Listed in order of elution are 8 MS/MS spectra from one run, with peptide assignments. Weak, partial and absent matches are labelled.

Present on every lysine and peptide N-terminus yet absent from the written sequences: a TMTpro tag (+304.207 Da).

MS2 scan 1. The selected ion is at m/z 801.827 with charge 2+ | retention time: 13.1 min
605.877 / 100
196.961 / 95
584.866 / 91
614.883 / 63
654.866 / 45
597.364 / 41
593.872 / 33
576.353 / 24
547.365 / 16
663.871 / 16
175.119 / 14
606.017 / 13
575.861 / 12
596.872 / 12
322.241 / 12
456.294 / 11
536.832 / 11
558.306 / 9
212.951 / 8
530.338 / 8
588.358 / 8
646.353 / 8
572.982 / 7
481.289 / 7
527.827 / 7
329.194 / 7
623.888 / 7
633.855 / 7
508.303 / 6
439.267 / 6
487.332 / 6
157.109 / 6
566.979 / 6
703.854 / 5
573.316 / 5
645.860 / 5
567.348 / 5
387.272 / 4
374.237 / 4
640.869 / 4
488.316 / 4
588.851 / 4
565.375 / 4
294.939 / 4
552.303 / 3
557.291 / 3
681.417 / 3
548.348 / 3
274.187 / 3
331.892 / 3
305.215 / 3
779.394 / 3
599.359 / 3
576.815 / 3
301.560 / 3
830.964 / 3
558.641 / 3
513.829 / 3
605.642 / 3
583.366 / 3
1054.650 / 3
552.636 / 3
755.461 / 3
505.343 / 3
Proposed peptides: none found

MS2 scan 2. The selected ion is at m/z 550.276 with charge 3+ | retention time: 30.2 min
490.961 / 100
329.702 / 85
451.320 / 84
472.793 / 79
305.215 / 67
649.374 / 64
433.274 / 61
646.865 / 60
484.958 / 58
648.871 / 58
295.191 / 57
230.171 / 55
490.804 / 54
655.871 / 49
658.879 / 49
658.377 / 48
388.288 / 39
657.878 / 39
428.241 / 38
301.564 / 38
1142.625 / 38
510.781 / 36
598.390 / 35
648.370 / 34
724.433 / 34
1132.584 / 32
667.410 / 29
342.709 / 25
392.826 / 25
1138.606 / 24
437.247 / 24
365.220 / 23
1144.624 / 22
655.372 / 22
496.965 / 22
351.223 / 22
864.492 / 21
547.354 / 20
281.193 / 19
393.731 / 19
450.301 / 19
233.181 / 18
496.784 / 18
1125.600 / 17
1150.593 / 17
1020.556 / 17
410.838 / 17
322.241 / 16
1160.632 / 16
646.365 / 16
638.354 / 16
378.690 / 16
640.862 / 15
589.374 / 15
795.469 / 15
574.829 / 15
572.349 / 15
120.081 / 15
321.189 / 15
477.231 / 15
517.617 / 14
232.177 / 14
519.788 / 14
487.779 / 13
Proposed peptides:
* QRS(+79.97)AGS(+79.97)FK - 95%
Peak annotations: 329.702 -> b3-H3PO4²⁺; 451.320 -> y1; 305.215 -> cleaved tag; 433.274 -> b1; 295.191 -> b2²⁺; 598.390 -> y2; 724.433 -> y4-H3PO4; 667.410 -> y3-H3PO4; 365.220 -> b4-H3PO4²⁺; 393.731 -> b5-H3PO4²⁺; 378.690 -> b3²⁺; 589.374 -> b2; 795.469 -> y5-H3PO4; 572.349 -> b2-NH3; 120.081 -> F immonium; 477.231 -> b6-H3PO4²⁺; 517.617 -> parent-H3PO4³⁺

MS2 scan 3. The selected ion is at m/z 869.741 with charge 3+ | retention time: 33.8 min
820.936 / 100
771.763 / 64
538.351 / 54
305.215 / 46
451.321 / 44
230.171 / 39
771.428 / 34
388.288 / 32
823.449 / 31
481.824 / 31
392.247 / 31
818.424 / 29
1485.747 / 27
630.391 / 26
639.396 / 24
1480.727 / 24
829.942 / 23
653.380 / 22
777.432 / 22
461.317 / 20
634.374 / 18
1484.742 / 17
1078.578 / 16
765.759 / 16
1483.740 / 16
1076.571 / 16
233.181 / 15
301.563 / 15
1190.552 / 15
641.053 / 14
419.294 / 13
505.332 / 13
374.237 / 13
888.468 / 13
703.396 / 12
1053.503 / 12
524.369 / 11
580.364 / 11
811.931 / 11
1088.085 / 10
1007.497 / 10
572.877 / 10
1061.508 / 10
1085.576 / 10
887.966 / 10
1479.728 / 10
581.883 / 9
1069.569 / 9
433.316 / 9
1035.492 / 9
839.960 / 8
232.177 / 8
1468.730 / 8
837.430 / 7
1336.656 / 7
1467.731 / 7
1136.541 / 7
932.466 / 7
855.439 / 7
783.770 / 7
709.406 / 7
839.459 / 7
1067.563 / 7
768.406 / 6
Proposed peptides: not identified

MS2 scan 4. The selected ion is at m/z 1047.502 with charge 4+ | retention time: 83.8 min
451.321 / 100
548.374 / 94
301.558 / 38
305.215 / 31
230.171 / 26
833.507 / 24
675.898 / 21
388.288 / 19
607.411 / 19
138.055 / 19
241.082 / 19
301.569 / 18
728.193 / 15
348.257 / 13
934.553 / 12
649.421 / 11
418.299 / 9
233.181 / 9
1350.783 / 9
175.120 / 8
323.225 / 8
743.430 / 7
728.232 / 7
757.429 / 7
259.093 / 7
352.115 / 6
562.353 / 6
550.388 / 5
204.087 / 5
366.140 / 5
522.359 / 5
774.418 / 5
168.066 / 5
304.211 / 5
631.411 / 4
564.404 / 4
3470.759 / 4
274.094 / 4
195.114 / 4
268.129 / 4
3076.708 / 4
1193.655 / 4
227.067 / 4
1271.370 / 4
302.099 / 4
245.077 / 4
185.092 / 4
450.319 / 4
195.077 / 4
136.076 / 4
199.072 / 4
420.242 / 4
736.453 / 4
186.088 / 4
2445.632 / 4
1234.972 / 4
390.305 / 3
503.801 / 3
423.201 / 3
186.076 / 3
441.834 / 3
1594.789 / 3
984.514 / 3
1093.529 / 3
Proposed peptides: no confident match

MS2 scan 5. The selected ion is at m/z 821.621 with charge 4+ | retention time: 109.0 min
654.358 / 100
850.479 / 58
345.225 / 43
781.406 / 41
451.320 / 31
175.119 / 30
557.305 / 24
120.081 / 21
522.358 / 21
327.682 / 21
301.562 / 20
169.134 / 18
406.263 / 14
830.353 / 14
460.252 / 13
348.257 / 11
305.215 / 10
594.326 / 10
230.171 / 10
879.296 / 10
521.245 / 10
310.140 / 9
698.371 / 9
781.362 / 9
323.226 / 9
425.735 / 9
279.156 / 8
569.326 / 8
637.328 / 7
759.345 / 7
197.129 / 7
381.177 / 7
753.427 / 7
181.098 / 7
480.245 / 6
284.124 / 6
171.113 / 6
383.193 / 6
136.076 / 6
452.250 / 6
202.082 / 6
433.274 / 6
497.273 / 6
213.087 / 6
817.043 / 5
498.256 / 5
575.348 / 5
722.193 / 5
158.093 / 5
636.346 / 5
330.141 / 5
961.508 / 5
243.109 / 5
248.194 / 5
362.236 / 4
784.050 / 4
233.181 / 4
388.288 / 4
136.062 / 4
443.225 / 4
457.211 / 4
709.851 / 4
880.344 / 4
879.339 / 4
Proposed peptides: no peptide assigned

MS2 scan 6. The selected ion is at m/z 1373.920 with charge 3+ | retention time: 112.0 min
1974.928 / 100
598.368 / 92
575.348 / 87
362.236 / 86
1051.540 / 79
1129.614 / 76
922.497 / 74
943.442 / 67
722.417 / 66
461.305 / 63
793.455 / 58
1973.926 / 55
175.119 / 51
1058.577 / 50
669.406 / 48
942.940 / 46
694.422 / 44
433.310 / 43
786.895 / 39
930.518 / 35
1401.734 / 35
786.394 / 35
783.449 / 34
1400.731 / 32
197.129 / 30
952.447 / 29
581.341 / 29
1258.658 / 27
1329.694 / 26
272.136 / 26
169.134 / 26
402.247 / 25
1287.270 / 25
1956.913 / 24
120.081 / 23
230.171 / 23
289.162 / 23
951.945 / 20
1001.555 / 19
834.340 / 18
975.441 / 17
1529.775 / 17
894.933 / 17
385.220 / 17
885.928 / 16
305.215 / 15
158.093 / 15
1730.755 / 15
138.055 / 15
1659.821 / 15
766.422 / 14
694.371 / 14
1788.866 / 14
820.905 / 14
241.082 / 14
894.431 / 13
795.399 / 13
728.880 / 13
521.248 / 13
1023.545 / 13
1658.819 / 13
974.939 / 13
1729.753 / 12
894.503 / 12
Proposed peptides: unknown

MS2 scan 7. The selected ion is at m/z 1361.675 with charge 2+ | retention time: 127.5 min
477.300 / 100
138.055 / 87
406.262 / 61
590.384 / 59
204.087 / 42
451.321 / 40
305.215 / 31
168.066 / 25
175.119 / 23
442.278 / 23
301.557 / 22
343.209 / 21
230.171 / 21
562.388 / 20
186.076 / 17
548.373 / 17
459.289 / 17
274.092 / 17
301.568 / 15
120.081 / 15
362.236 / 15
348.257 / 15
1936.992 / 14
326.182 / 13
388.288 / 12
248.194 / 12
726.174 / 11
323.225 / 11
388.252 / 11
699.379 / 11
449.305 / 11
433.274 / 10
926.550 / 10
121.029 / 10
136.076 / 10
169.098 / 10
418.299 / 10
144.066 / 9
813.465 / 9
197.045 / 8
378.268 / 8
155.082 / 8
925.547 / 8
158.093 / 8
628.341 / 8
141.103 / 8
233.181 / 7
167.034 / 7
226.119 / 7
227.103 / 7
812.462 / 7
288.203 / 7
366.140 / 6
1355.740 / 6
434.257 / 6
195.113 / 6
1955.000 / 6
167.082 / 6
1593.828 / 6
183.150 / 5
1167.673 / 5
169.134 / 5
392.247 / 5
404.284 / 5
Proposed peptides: no confident match

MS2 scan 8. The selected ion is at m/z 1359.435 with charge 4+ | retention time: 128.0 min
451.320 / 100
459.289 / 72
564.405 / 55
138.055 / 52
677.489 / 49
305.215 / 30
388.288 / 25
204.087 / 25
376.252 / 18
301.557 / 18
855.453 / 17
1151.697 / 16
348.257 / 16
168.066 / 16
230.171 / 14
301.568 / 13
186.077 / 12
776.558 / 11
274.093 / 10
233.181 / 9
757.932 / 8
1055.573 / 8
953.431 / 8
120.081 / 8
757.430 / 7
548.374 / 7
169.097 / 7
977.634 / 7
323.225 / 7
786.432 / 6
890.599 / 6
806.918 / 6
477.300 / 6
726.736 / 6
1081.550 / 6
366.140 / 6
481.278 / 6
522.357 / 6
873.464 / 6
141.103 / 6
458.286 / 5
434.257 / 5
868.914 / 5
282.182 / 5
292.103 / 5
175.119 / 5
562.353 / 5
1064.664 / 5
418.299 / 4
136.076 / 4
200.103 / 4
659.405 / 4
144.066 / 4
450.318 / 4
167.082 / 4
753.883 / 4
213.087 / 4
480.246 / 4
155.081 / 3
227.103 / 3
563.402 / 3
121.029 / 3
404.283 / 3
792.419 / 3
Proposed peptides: unassigned

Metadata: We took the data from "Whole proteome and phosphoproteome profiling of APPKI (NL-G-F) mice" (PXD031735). The sample is from Mus musculus. Recorded for this sample: material: brain. The peptides come from proteins digested with trypsin. The fragmentation method was HCD, and the measurements were made on Q Exactive HF.